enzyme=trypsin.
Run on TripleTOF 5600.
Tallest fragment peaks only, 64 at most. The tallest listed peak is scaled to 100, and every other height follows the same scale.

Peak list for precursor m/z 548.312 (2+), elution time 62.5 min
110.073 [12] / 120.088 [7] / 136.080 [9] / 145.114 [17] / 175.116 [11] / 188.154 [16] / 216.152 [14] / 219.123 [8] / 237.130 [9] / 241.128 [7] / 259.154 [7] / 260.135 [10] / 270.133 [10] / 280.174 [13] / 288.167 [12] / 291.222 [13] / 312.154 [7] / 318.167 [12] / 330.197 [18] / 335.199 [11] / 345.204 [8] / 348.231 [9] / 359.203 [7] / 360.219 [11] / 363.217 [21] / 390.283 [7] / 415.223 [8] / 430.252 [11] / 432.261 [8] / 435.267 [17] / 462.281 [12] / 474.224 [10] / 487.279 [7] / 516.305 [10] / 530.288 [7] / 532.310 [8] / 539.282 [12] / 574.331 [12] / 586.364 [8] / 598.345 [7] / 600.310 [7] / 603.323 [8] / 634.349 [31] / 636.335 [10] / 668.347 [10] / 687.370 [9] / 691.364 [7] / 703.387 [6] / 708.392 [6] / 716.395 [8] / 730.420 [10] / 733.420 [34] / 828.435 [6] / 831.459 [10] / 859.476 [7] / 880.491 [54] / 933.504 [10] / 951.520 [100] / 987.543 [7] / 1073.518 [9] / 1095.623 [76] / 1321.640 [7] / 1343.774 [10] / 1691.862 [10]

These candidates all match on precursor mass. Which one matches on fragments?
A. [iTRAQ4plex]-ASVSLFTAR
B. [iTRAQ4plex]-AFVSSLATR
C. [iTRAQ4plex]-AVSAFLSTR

Which one? B, [iTRAQ4plex]-AFVSSLATR. Matched b and y fragment ions: 2 for A, 7 for B and 2 for C.

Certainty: near certain, 99%
Peak assignments: 175.116 = y1 | 188.154 = a1 | 345.204 = b2-H2O | 363.217 = b2 | 462.281 = b3 | 530.288 = y5-NH3 | 634.349 = y6 | 636.335 = b5 | 716.395 = y7-NH3 | 733.420 = y7 | 880.491 = y8 | 1095.623 = p